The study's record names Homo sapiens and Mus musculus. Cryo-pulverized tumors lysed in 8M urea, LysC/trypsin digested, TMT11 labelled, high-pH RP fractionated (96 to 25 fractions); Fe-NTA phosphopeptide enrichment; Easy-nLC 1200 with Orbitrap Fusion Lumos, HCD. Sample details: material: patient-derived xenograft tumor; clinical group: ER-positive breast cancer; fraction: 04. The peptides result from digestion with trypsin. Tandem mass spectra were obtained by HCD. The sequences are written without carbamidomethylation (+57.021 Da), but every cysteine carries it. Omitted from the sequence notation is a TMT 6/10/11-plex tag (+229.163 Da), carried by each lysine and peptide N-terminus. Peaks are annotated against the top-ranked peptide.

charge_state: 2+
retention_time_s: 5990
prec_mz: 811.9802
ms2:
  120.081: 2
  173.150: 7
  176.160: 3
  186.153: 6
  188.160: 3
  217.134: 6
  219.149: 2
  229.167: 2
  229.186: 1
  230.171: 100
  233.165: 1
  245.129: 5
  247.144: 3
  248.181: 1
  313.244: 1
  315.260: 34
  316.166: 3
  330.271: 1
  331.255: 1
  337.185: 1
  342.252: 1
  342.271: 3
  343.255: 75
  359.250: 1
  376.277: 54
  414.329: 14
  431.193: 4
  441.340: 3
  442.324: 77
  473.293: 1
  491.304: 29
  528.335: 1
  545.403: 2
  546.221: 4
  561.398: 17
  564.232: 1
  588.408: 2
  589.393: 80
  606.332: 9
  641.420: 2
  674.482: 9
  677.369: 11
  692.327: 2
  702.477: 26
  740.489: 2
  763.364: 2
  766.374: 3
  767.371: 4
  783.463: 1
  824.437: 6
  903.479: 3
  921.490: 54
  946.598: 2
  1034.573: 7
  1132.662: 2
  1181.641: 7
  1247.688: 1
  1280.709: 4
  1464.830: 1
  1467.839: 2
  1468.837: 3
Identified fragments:
ion	m/z
y1 +K	376.277
y2 +D	491.304
y3 +D	606.332
y4 +A	677.369
y5 +F	824.437
y6 +P	921.490
y7 +L	1034.573
y8 +F	1181.641
y9 +V	1280.709
b1 +L	343.255
b2 +V	442.324
b3 +F	589.393
b4 +L	702.477
b6 +PF	946.598
b8 +AD	1132.662
b9 +D	1247.688
y1-NH3	359.250
y2-H2O	473.293
y6-H2O	903.479
a1	315.260
a2	414.329
a3	561.398
a4	674.482
int. PF-CO	217.134
int. VF-CO	219.149
int. PF	245.129
int. VF	247.144
int. PFA	316.166
int. PFAD	431.193
int. PFADD	546.221
Imm-F	120.081
tag ion	230.171
Top candidate: LVFLPFADDK
Estimated confidence: 0.99
Other candidates: none
PTMs: only the fixed ones
Formula: C73[13C]8H125N13[15N]2O19
Calculated monoisotopic mass: 1621.9485 Da
Precursor mass error: -1.6 ppm
Bonds covered: 9 of 9
From protein: X-ray repair cross-complementing protein 6 (XRCC6, P12956)
Location: 434-443
Observed mass: 1621.946 Da
Cleavage: one end was not made by the enzyme
Order taken from the database: none